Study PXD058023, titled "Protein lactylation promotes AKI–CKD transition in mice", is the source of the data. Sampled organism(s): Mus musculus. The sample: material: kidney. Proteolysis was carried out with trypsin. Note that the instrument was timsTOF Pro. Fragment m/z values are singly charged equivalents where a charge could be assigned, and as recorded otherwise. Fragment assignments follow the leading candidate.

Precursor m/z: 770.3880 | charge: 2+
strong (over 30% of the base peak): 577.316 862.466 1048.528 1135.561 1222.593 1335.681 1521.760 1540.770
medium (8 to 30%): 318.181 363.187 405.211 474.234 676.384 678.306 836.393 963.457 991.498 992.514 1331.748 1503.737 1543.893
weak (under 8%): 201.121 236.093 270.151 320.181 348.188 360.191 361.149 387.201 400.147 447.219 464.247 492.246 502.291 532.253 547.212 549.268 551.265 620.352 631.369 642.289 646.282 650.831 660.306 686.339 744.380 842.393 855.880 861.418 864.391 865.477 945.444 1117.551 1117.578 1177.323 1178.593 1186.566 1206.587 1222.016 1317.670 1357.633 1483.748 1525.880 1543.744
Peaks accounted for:
ion	m/z
y3	363.19
y4	577.32
y5	676.38
y6	862.47
y7	991.50
y8	1048.53
y9	1135.56
y10	1222.59
y11	1335.68
b3	318.18
b4	405.21
b5	492.25
b6	549.27
b7	678.31
b8	864.39
b9	963.46
y9-H2O	1117.55
y11-H2O	1317.67
b4-H2O	387.20
b5-H2O	474.23
b7-H2O	660.31
b9-H2O	945.44
a5	464.25
a8	836.39
LS internal	201.12
Proposed peptide: GFLSSGEWVK[hydroxyisobutyryl]SEK, 0.90
Modified residues: hydroxyisobutyrylation on K10
Formula: C70H106N16O23
Precursor error: -0.1 ppm
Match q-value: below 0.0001
Observed mass: 1538.761 Da